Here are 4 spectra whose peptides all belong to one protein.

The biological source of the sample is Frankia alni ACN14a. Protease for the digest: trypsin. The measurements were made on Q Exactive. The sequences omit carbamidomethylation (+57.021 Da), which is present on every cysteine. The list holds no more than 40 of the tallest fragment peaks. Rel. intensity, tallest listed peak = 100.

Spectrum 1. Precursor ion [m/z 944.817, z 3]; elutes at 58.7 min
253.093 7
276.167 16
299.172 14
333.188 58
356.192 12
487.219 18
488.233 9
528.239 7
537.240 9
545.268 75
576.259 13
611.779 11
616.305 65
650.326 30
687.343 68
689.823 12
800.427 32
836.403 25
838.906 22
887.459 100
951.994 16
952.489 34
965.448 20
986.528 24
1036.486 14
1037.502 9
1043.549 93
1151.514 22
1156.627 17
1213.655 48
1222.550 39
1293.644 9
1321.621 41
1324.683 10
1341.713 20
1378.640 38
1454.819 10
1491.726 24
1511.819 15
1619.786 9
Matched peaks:
y2	276.167
y3	333.188
y5	545.268
y6	616.305
y7	687.343
y8	800.427
y9	887.459
y10	986.528
y11	1043.549
y12	1156.627
y13	1213.655
y14	1341.713
y16	1511.819
b2	253.093
b5	537.240
b6	650.326
b7	836.403
b8	965.448
b9	1036.486
b10	1151.514
b10^2+	576.259
b11	1222.550
b11^2+	611.779
b12	1321.621
b13	1378.640
b13^2+	689.823
b14	1491.726
b15	1619.786
b16^2+	838.906
y5-NH3	528.239
y14-NH3	1324.683
int(GIQ)	299.172
int(GIQG)	356.192
Best candidate: DHGLNLWEADAVGIQGLGVSLAAPDGTR
Confidence: 99%

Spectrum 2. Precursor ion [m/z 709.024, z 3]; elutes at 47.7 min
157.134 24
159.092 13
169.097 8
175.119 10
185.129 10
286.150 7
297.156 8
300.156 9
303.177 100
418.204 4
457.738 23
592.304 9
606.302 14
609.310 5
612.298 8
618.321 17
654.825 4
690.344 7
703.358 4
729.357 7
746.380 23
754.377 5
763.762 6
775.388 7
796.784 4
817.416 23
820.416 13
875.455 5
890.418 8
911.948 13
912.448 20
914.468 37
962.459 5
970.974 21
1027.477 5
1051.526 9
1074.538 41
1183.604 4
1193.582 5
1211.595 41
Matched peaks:
y1	175.119
y2	303.177
y3	418.204
y5	618.321
y6	746.380
y7	817.416
y8	914.468
y8^2+	457.738
y9	1051.526
y14^2+	820.416
y15^3+	609.310
y16^2+	970.974
b2	185.129
b3	300.156
b9	1074.538
b10	1211.595
b10^2+	606.302
b11^2+	654.825
b12^2+	690.344
b13^2+	754.377
b16^2+	911.948
y2-NH3	286.150
y6-NH3	729.357
y16-NH3^2+	962.459
b10-H2O	1193.582
a2	157.134
a10	1183.604
int(PA)	169.097
int(PAQ)	297.156
int(PAQSID)	612.298
W immonium	159.092
b16^2+ 13C	912.448
Best candidate: ALDWFGRLDHPAQSIDQR
Confidence: 99%

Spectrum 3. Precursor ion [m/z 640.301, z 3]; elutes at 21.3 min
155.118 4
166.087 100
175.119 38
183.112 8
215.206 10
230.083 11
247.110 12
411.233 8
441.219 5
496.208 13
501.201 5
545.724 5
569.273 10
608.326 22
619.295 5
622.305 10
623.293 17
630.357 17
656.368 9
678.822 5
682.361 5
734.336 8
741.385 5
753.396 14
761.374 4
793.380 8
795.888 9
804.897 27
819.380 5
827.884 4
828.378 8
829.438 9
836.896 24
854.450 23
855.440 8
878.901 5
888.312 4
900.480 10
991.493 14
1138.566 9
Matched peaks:
y1	175.119
y3	441.219
y4	569.273
y5	682.361
y6	753.396
y7	854.450
y8	991.493
y9	1138.566
y11^2+	678.822
y13^2+	793.380
y14^2+	836.896
b2	247.110
y12-NH3^2+	734.336
y13-CH4SO^2+	761.374
y14-CH4SO^2+	804.897
y14-H2O^2+	827.884
y14-NH3^2+	828.378
b2-CH4SO	183.112
Best candidate: VM(+15.99)STQAM(+15.99)FHTALQHER
Confidence: 99%

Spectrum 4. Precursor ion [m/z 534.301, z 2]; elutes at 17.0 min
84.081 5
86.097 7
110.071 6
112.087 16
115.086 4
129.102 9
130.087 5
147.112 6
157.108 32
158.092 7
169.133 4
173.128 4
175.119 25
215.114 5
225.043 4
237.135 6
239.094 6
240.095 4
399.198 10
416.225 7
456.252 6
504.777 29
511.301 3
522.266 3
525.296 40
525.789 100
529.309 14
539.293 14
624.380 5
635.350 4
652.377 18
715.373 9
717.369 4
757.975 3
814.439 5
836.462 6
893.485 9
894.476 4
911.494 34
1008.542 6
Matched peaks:
y1	175.119
y4	416.225
y5	529.309
y7	715.373
y8	814.439
y9	911.494
y9^2+	456.252
b5	539.293
b6	652.377
b8	836.462
b9	893.485
y1-H2O	157.108
y1-NH3	158.092
y2-NH3	215.114
y4-NH3	399.198
y5-H2O	511.301
b2-NH3	237.135
b5-NH3	522.266
b6-NH3	635.350
a6	624.380
prec-H2O^2+	525.296
prec-NH3^2+	525.789
L/I immonium	86.097
R-NH3 immonium	112.087
Best candidate: RPVGELPSGR
Confidence: 99%

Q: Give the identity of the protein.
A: Oxygenase subunit protein (FRAAL1810, Q0RPR9).

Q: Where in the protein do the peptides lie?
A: VMSTQAMFHTALQHER (43-58), DHGLNLWEADAVGIQGLGVSLAAPDGTR (59-86), ALDWFGRLDHPAQSIDQR (87-104), RPVGELPSGR (279-288).

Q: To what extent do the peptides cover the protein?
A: The protein has 408 residues and they cover 72 of them (18%).